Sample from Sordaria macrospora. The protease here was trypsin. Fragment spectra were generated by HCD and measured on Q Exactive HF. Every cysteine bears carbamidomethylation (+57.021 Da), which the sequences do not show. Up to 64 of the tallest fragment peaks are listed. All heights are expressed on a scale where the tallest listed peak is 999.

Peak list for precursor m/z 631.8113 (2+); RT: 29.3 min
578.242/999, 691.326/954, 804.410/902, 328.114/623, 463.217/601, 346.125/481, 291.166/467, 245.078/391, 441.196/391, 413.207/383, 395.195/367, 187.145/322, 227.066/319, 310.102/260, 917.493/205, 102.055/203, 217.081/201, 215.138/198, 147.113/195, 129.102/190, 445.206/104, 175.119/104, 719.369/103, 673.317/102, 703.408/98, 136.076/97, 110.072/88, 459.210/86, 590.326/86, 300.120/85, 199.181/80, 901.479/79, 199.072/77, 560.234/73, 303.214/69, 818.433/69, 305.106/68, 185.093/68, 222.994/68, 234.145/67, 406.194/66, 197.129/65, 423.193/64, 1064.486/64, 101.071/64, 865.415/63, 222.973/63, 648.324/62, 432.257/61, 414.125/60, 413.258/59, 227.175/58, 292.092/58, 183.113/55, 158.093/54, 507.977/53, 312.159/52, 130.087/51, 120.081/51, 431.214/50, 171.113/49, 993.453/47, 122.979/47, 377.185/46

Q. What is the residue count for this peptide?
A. The peptide is 12 residues long.

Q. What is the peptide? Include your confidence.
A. EDTIILN[+0.9840]GDGSK (99%)

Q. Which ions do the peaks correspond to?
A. 102.055 is a1; 129.102 is y1-H2O; 130.087 is y1-NH3; 147.113 is y1; 187.145 is int TI-CO; 197.129 is int TI-H2O; 199.181 is int II-CO; 215.138 is int TI; 217.081 is a2; 227.066 is b2-H2O; 227.175 is int II; 234.145 is y2; 245.078 is b2; 291.166 is y3; 328.114 is b3-H2O; 346.125 is b3; 406.194 is y4; 431.214 is a4; 441.196 is b4-H2O; 445.206 is y5-H2O; 459.210 is b4; 463.217 is y5; 560.234 is y6-H2O; 578.242 is y6; 673.317 is y7-H2O; 691.326 is y7; 804.410 is y8; 917.493 is y9

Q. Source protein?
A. Heat shock protein 60 (SMACR_02337, A0A8S8ZTK5), residues 351 to 362.

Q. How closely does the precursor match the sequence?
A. With a calculated m/z of 631.8092, the error comes to +3.4 ppm.